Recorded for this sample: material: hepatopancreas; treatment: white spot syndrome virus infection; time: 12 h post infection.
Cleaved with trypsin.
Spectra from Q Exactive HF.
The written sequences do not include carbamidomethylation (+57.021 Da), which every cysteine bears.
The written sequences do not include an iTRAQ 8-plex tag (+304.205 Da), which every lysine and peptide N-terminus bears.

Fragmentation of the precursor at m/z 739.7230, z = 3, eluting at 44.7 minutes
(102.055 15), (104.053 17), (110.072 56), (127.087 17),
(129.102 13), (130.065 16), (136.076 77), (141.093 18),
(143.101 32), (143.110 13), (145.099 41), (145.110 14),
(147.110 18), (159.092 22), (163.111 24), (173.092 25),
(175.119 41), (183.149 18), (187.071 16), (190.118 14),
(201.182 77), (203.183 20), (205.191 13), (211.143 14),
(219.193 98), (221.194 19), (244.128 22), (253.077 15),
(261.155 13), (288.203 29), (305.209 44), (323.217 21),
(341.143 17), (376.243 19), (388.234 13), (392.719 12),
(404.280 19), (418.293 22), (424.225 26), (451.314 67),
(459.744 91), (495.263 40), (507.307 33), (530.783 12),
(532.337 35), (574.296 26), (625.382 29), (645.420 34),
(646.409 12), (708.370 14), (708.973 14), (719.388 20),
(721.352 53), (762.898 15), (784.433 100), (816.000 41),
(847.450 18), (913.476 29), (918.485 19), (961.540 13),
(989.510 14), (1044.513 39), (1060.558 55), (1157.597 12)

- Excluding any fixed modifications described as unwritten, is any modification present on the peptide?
  No, nothing to report.

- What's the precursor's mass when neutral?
  2216.147 Da, i.e. (m/z − 1.00728) × 3.

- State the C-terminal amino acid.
  Arginine (R).

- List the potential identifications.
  {"TTPDQAAAIMEPLGEVNR": 0.99}

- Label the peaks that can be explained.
  784.433 = y7, 1060.558 = b8, 175.119 = y1, 1044.513 = y9, 507.307 = b2, 913.476 = y8, 574.296 = y5, 719.388 = b4, 918.485 = b6, 847.450 = b5, 341.143 = int. PDQ, 104.053 = immonium M, 102.055 = immonium E, 989.510 = b7, 388.234 = y3, 1157.597 = y10, 392.719 = y7++

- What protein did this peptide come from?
  Dystonin (C7M84_001424, A0A423TTR8), residues 2953 to 2970.

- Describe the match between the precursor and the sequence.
  Referenced to the computed m/z of 739.7211, the error is +2.6 ppm.

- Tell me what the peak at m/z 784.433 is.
  At m/z 784.433: y7, corresponding to the last 7 residues (PLGEVNR), charge 1+.

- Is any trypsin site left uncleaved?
  None present.